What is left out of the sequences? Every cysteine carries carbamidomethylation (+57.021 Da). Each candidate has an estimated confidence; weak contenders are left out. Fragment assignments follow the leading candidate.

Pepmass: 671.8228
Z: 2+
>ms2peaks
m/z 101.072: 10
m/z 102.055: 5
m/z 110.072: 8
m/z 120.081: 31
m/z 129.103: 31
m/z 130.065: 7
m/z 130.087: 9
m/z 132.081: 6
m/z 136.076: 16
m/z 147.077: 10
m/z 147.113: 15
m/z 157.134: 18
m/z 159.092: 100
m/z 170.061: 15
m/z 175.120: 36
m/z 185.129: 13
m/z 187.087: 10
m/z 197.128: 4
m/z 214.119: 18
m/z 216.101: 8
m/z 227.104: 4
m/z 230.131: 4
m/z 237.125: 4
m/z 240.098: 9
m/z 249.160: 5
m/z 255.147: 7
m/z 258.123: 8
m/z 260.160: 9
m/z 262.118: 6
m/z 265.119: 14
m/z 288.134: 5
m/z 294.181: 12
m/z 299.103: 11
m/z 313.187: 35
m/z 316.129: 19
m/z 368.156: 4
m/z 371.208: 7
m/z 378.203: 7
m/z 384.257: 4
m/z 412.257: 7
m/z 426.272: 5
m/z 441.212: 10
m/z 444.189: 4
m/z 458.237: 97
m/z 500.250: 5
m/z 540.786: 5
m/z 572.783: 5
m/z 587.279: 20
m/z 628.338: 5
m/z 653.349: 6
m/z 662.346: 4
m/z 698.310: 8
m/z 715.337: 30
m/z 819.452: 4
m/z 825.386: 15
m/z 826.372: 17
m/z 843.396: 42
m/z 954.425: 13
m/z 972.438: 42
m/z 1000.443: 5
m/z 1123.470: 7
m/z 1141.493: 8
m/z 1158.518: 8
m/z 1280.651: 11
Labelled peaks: y(1) +R (175.120) | y(4) +PGE (458.237) | y(5) +E (587.279) | y(6) +Q (715.337) | y(7) +Q (843.396) | y(8) +E (972.438) | y(9) +W (1158.518) | b(2) +LA (185.129) | b(3) +W (371.208) | b(4) +E (500.250) | y(4)-NH3 (441.212) | y(6)-NH3 (698.310) | y(7)-H2O (825.386) | y(7)-NH3 (826.372) | y(8)-H2O (954.425) | y(9)-NH3 (1141.493) | a(2) (157.134) | internal EP (227.104) | internal AW (258.123) | internal WE-CO (288.134) | internal WE (316.129) | internal WEQ (444.189) | imm(Q) (101.072) | imm(E) (102.055) | imm(W) (159.092)
Peptide: LAWEQQEPGER
P(correct): 0.99
Formula: C58H87N17O20
Precursor error: -0.2 ppm
Intensity explained: 59%
Protein match: Ribosome biogenesis protein BOP1 (BOP1, Q14137)
Location: 328-338
Organism: Homo sapiens
Observed mass: 1341.631 Da
Order not fixed by the main ion series: L1-A2, P8-E10

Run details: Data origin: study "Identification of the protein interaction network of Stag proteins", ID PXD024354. The biological material was derived from Homo sapiens. The study maps chromatin-bound STAG1 (SA1) interaction partners in HCT116 cells with and without acute auxin-induced RAD21 (cohesin) degradation. SA1 immunoprecipitations from untreated, auxin-treated, control siRNA and SA1 siRNA cells, plus IgG mock pulldowns, were compared by label-free quantification in three biological replicates. Conditions of this sample: strain: HCT116 RAD21-mAID-mClover OsTIR1; material: chromatin-bound protein immunoprecipitate. Enzyme used for proteolysis: trypsin. The mass spectrometer used for acquisition was Q Exactive. The peak lists were processed by MaxQuant, which moves fragments of known charge to their 1+ m/z.